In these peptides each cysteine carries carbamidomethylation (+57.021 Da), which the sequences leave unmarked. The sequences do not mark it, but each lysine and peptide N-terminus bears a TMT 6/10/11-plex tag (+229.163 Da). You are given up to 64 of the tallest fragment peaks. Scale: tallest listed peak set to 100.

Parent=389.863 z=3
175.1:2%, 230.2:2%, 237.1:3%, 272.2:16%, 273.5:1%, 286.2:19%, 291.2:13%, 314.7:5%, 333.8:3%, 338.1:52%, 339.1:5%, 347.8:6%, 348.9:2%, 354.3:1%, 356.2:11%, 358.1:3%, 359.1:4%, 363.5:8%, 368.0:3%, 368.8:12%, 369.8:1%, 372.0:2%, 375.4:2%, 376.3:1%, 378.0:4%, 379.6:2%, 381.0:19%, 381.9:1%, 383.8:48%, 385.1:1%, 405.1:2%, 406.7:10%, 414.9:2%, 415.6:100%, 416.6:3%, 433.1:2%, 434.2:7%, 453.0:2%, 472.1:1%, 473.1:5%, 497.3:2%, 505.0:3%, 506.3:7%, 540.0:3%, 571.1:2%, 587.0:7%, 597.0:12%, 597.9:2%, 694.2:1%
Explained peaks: 286.2 = b3++; 314.7 = b4++; 338.1 = y2; 358.1 = b5++; 383.8 = precursor-H2O+++; 406.7 = b6-H2O++; 415.6 = b6++; 434.2 = b2; 453.0 = y3; 497.3 = b7++; 540.0 = y4; 597.0 = y5; 597.9 = y5 isotope
Candidate peptides:
1. FGHGSDYR: 98%
Chemical formula: C49[13C]4H75N14[15N]O15
Calculated monoisotopic mass: 1166.5672 Da
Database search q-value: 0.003
Order taken from the database: F1-G2

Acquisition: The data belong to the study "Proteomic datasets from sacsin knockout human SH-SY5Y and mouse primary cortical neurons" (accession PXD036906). The sample originates from Mus musculus. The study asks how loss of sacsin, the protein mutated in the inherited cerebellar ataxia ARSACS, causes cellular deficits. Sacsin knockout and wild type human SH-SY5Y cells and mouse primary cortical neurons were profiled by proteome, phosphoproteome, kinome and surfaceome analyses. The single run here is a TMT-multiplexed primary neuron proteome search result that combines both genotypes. Digestion was done with trypsin. Fragmentation was done with CID. Fragment masses are of low resolution, good to about 0.5 m/z.